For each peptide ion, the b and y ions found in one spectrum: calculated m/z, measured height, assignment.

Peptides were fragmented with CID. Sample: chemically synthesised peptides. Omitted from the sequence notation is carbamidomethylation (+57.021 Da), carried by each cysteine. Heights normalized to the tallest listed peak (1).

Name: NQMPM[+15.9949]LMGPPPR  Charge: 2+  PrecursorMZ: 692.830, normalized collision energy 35
[243.1088,0.174] [b2]
[374.1493,0.239] [b3]
[466.2773,0.152] [y4]
[471.2020,0.043] [b4]
[506.2593,0.130] [y9^2+]
[523.2987,0.239] [y5]
[571.7796,0.217] [y10^2+]
[618.2374,0.065] [b5]
[635.8089,0.130] [y11^2+]
[654.3392,0.109] [y6]
[731.3215,0.043] [b6]
[767.4233,0.022] [y7]
[862.3620,0.130] [b7]
[919.3834,0.087] [b8]
[1011.5114,1.000] [y9]
[1016.4362,0.022] [b9]
[1142.5519,0.239] [y10]

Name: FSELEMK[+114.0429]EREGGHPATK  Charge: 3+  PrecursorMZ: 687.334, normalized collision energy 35
[235.1077,0.060] [b2]
[248.1605,0.040] [y2]
[277.1583,0.010] [y5^2+]
[319.1976,0.020] [y3]
[334.1797,0.010] [y7^2+]
[364.1503,0.110] [b3]
[398.7010,0.020] [y8^2+]
[416.2504,0.180] [y4]
[476.7516,0.140] [y9^2+]
[477.2344,0.070] [b4]
[490.2313,0.030] [b7^2+]
[541.2729,0.210] [y10^2+]
[553.3093,0.050] [y5]
[554.7526,0.040] [b8^2+]
[606.2770,0.110] [b5]
[610.3307,0.080] [y6]
[632.8032,0.270] [b9^2+]
[662.3419,0.450] [y11^2+]
[667.3522,0.230] [y7]
[697.3245,0.050] [b10^2+]
[725.8352,0.040] [b11^2+]
[727.8621,0.840] [y12^2+]
[737.3174,0.040] [b6]
[754.3459,0.030] [b12^2+]
[792.3834,0.700] [y13^2+]
[796.3948,0.140] [y8]
[822.8754,0.260] [b13^2+]
[848.9254,0.630] [y14^2+]
[871.4017,0.040] [b14^2+]
[906.9203,0.100] [b15^2+]
[913.4467,1.000] [y15^2+]
[952.4959,0.050] [y9]
[957.4442,0.550] [b16^2+]
[979.4553,0.070] [b7]
[1081.5385,0.010] [y10]
[1108.4979,0.030] [b8]
[1393.6416,0.010] [b10]

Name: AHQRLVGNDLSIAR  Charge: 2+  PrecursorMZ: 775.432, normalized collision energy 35
[246.1561,0.020] [y2]
[337.1619,0.040] [b3]
[359.2401,0.010] [y3]
[446.2722,0.040] [y4]
[493.2630,0.040] [b4]
[496.2570,0.040] [b9^2+]
[529.3036,0.010] [y10^2+]
[552.7991,0.040] [b10^2+]
[559.3562,0.990] [y5]
[596.3151,0.070] [b11^2+]
[606.3470,0.030] [b5]
[607.3542,0.040] [y11^2+]
[652.8571,0.020] [b12^2+]
[671.3835,0.080] [y12^2+]
[674.3832,0.050] [y6]
[688.3757,0.100] [b13^2+]
[705.4155,0.070] [b6]
[739.9130,0.040] [y13^2+]
[762.4370,0.040] [b7]
[788.4261,0.020] [y7]
[845.4476,0.150] [y8]
[876.4799,0.030] [b8]
[944.5160,0.100] [y9]
[991.5068,1.000] [b9]
[1057.6000,0.130] [y10]
[1104.5908,0.050] [b10]
[1191.6229,0.020] [b11]
[1304.7069,0.020] [b12]
[1375.7440,0.100] [b13]

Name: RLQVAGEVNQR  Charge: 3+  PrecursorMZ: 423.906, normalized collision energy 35
[175.1190,0.040] [y1]
[209.1139,0.050] [y3^2+]
[249.1634,0.080] [b4^2+]
[258.6481,0.220] [y4^2+]
[270.1924,0.020] [b2]
[284.6819,0.730] [b5^2+]
[303.1775,0.090] [y2]
[313.1927,0.160] [b6^2+]
[323.1694,0.070] [y5^2+]
[351.6801,0.450] [y6^2+]
[377.7140,0.730] [b7^2+]
[387.1987,0.120] [y7^2+]
[398.2510,0.150] [b3]
[417.2205,1.000] [y3]
[427.2481,0.010] [b8^2+]
[436.7329,0.030] [y8^2+]
[484.2696,0.100] [b9^2+]
[497.3195,0.530] [b4]
[500.7621,0.020] [y9^2+]
[516.2889,0.540] [y4]
[548.2989,0.070] [b10^2+]
[568.3566,0.440] [b5]
[625.3780,0.110] [b6]
[645.3315,0.080] [y5]
[702.3529,0.530] [y6]
[754.4206,0.420] [b7]
[773.3900,0.030] [y7]
[853.4890,0.020] [b8]

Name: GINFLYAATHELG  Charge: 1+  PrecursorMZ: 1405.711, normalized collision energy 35
[455.2249,0.020] [y4]
[556.2725,0.030] [y5]
[627.3097,0.050] [y6]
[698.3468,0.070] [y7]
[708.3715,0.020] [b6]
[779.4086,0.030] [b7]
[850.4457,0.030] [b8]
[861.4101,0.070] [y8]
[951.4935,0.060] [b9]
[974.4942,0.030] [y9]
[1088.5524,0.250] [b10]
[1121.5626,0.020] [y10]
[1217.5950,1.000] [b11]
[1235.6055,0.050] [y11]
[1330.6790,1.000] [b12]

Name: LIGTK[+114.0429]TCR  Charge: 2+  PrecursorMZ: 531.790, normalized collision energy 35
[175.1190,0.020] [y1]
[227.1754,0.140] [b2]
[284.1969,0.020] [b3]
[335.1496,0.060] [y2]
[339.6712,0.010] [y4^2+]
[364.7187,0.020] [b6^2+]
[385.2445,0.030] [b4]
[390.1951,0.030] [y5^2+]
[418.7058,0.980] [y6^2+]
[436.1973,0.160] [y3]
[444.7340,0.050] [b7^2+]
[475.2478,0.290] [y7^2+]
[627.3824,0.120] [b5]
[678.3351,0.090] [y4]
[728.4301,0.040] [b6]
[779.3829,0.030] [y5]
[836.4043,1.000] [y6]
[888.4608,0.020] [b7]
[949.4884,0.020] [y7]

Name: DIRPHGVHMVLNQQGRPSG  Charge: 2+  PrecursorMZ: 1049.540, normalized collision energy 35
[775.4210,0.010] [b7]
[843.4067,0.020] [y8]
[857.4337,0.040] [y16^2+]
[912.4799,0.010] [b8]
[919.9814,0.060] [b16^2+]
[935.4843,0.020] [y17^2+]
[956.4908,0.080] [y9]
[968.5078,0.020] [b17^2+]
[992.0263,1.000] [y18^2+]
[1012.0238,0.030] [b18^2+]
[1255.6729,0.010] [b11]
[1323.6586,0.020] [y12]
[1369.7157,0.010] [b12]
[1479.7485,0.020] [y14]
[1713.8602,0.040] [y16]

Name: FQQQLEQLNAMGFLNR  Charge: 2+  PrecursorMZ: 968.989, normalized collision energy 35
[289.1619,0.060] [y2]
[402.2459,0.240] [y3]
[404.1928,0.050] [b3]
[518.2739,0.010] [y9^2+]
[532.2514,0.060] [b4]
[549.3143,0.200] [y4]
[606.3358,1.000] [y5]
[645.3355,0.180] [b5]
[646.8244,0.080] [y11^2+]
[737.3763,0.580] [y6]
[767.3958,0.010] [y13^2+]
[774.3781,0.180] [b6]
[808.4134,0.490] [y7]
[831.4250,0.310] [y14^2+]
[895.4543,0.050] [y15^2+]
[902.4366,0.170] [b7]
[922.4564,0.780] [y8]
[1015.5208,0.340] [b8]
[1035.5404,0.360] [y9]
[1129.5636,0.190] [b9]
[1163.5990,0.470] [y10]
[1200.6007,0.270] [b10]
[1292.6416,0.470] [y11]
[1331.6412,0.420] [b11]
[1388.6627,0.110] [b12]
[1405.7256,0.250] [y12]
[1533.7842,0.090] [y13]
[1535.7311,0.210] [b13]
[1648.8152,0.120] [b14]
[1661.8428,0.060] [y14]
[1762.8582,0.060] [b15]

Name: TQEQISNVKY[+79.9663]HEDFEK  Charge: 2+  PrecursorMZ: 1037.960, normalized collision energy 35
[359.1561,0.040] [b3]
[423.2238,0.190] [y3]
[487.2147,0.070] [b4]
[538.2507,0.200] [y4]
[600.2988,0.140] [b5]
[636.2870,0.020] [b10^2+]
[637.7763,0.010] [y9^2+]
[667.2933,0.120] [y5]
[687.3308,0.050] [b6]
[704.8165,0.010] [b11^2+]
[738.3138,0.060] [y11^2+]
[769.3378,0.080] [b12^2+]
[794.8558,0.140] [y12^2+]
[801.3737,0.140] [b7]
[804.3522,0.320] [y6]
[826.8513,0.360] [b13^2+]
[858.8851,0.080] [y13^2+]
[900.4421,0.480] [b8]
[923.4064,0.250] [y14^2+]
[964.9067,1.000] [b15^2+]
[987.4357,0.040] [y15^2+]
[1028.5371,0.050] [b9]
[1047.3820,0.130] [y7]
[1175.4769,0.280] [y8]
[1271.5668,0.130] [b10]
[1274.5453,0.130] [y9]
[1388.5883,0.180] [y10]
[1408.6256,0.140] [b11]
[1475.6202,0.630] [y11]
[1537.6682,0.210] [b12]
[1588.7043,0.130] [y12]
[1652.6952,0.280] [b13]
[1716.7629,0.010] [y13]
[1799.7637,0.030] [b14]
[1928.8063,0.010] [b15]

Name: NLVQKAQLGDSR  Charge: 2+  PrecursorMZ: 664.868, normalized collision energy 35
[228.1343,0.010] [b2]
[262.1510,0.930] [y2]
[373.6932,0.020] [y7^2+]
[377.1779,0.110] [y3]
[434.1994,0.780] [y4]
[437.7407,0.010] [y8^2+]
[501.7700,0.010] [y9^2+]
[547.2834,0.710] [y5]
[551.3042,0.370] [y10^2+]
[577.8118,0.020] [b11^2+]
[583.3562,0.340] [b5]
[607.8462,0.870] [y11^2+]
[654.3933,0.250] [b6]
[675.3420,0.510] [y6]
[746.3792,1.000] [y7]
[782.4519,0.350] [b7]
[895.5359,0.620] [b8]
[952.5574,0.110] [b9]
[1067.5844,0.500] [b10]
[1154.6165,0.070] [b11]

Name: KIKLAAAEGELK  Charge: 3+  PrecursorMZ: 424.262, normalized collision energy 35
[130.6021,0.070] [y2^2+]
[147.1128,0.110] [y1]
[185.6443,0.040] [b3^2+]
[242.1863,0.250] [b2]
[260.1969,1.000] [y2]
[277.7049,0.050] [b5^2+]
[288.1554,0.040] [y5^2+]
[313.2234,0.140] [b6^2+]
[323.6740,0.160] [y6^2+]
[348.7420,0.120] [b7^2+]
[359.1925,0.070] [y7^2+]
[370.2813,0.040] [b3]
[389.2395,0.040] [y3]
[394.7111,0.020] [y8^2+]
[413.2633,0.290] [b8^2+]
[441.7740,0.080] [b9^2+]
[446.2609,0.670] [y4]
[451.2531,0.010] [y9^2+]
[506.2953,0.450] [b10^2+]
[515.3006,0.230] [y10^2+]
[554.4025,0.210] [b5]
[562.8373,0.060] [b11^2+]
[571.8426,0.530] [y11^2+]
[575.3035,0.710] [y5]
[625.4396,0.150] [b6]
[646.3406,0.520] [y6]
[696.4767,0.060] [b7]
[717.3777,0.190] [y7]
[788.4149,0.070] [y8]
[825.5193,0.020] [b8]
[882.5407,0.010] [b9]
[901.4989,0.110] [y9]
[1011.5833,0.010] [b10]

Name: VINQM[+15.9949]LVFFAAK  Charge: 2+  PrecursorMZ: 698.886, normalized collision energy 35
[213.1598,0.040] [b2]
[218.1499,0.020] [y2]
[289.1870,0.030] [y3]
[327.2027,0.030] [b3]
[341.6998,0.040] [y6^2+]
[436.2554,0.100] [y4]
[455.2613,0.030] [b4]
[471.7595,0.040] [y8^2+]
[535.7888,0.060] [y9^2+]
[583.3239,0.230] [y5]
[592.8102,1.000] [y10^2+]
[602.2966,0.080] [b5]
[649.3523,0.260] [y11^2+]
[682.3923,0.170] [y6]
[715.3807,0.030] [b6]
[795.4763,0.120] [y7]
[814.4492,0.060] [b7]
[942.5117,0.170] [y8]
[961.5176,0.050] [b8]
[1070.5703,0.130] [y9]
[1108.5859,0.030] [b9]
[1179.6230,0.040] [b10]
[1184.6133,0.190] [y10]
[1250.6602,0.050] [b11]